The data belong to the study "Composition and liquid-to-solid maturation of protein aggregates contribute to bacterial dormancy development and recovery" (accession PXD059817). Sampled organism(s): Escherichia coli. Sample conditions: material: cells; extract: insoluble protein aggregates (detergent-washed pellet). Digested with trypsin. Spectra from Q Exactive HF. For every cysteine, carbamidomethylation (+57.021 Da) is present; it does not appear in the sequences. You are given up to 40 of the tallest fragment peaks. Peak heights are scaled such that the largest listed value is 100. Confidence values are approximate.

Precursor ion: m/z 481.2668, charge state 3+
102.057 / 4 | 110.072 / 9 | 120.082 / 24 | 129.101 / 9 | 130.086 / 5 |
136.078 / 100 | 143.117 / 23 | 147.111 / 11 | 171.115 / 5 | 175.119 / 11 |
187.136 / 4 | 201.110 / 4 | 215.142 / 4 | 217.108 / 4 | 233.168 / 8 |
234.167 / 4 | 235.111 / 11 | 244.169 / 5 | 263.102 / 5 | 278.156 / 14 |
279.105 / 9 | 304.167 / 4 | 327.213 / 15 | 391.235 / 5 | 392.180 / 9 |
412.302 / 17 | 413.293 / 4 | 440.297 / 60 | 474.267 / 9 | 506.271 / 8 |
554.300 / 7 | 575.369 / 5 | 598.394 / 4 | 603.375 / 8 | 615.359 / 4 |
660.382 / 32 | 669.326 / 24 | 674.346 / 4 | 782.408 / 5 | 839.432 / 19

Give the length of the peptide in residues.
Length: 12 residues.

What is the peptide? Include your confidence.
RVALYGIDYLMK
Match confidence: 0.99

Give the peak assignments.
147.111: y1 +K
278.156: y2 +M
391.235: y3 +L
554.300: y4 +Y
669.326: y5 +D
782.408: y6 +I
839.432: y7 +G
327.213: b3 +RVA
440.297: b4 +L
660.382: b6 +YG
129.101: y1-H2O
130.086: y1-NH3
412.302: a4
392.180: int. IDY
136.078: imm. Y